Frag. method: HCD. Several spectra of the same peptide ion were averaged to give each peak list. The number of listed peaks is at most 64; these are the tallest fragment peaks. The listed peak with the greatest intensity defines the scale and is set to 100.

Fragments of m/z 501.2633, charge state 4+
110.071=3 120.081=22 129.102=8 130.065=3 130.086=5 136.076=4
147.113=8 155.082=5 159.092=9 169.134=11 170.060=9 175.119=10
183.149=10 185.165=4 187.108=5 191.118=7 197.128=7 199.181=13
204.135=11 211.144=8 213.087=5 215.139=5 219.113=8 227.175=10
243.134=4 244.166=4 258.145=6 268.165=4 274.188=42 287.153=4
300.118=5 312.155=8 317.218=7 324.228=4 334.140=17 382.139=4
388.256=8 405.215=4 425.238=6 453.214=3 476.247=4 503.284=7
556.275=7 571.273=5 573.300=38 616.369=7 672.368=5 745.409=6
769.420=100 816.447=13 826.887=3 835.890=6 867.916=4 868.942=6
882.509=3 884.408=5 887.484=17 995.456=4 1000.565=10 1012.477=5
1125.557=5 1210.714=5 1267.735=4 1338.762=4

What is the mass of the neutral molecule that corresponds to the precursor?
Subtract 1.00728 from the m/z and multiply the result by 4: 2001.024 Da.

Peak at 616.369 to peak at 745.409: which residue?
The match is glutamate (E): gap 129.040, residue mass 129.043.

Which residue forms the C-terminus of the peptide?
The residue is lysine (K).

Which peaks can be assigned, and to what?
120.081	imm. F
129.102	y1-H2O
130.086	y1-NH3
147.113	y1
187.108	y2-NH3
191.118	a2
204.135	y2
219.113	b2
268.165	GPL internal
317.218	y3
324.228	PLL internal
334.140	b3
388.256	y4
503.284	y5
616.369	y6
745.409	y7
816.447	y8
887.484	y9
1000.565	y10
1210.714	y12
1267.735	y13
1338.762	y14

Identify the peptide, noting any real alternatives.
1. FADVAC[Carbamidomethyl]AGPLLAAELDALGK, 99%

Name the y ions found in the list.
y1, y2, y3, y4, y5, y6, y7, y8, y9, y10, y12, y13 and y14.

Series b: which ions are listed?
b2 and b3.